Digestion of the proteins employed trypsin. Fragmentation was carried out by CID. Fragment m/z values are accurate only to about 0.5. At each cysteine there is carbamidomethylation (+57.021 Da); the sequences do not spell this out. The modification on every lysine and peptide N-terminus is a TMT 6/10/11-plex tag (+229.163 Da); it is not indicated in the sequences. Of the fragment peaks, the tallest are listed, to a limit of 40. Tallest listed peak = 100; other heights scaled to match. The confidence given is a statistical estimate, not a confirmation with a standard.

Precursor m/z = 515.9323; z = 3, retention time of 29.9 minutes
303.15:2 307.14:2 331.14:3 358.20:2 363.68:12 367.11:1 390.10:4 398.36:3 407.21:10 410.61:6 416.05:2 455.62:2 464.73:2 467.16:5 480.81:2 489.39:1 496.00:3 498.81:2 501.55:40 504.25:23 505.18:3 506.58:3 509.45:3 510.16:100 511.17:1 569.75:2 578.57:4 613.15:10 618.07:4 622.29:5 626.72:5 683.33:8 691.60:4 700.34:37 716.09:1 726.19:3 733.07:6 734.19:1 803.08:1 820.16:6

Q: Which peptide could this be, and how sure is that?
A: TPGQLSDNNSRQ
Reliability: near certain

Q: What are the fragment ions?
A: {"b1": 331.14, "b5²⁺": 363.68, "y3": 390.10, "b6²⁺": 407.21, "y7²⁺": 410.61, "b7²⁺": 464.73, "y4": 504.25, "y4 13C": 505.18, "parent-H2O³⁺": 510.16, "b9²⁺": 578.57, "b4": 613.15, "y5": 618.07, "b10²⁺": 622.29, "b11²⁺": 700.34, "b5": 726.19, "y6": 733.07, "y6 13C": 734.19, "y7": 820.16}

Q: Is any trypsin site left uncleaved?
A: 1, located after R11.

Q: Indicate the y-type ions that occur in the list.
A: y3, y4, y5, y6 and y7.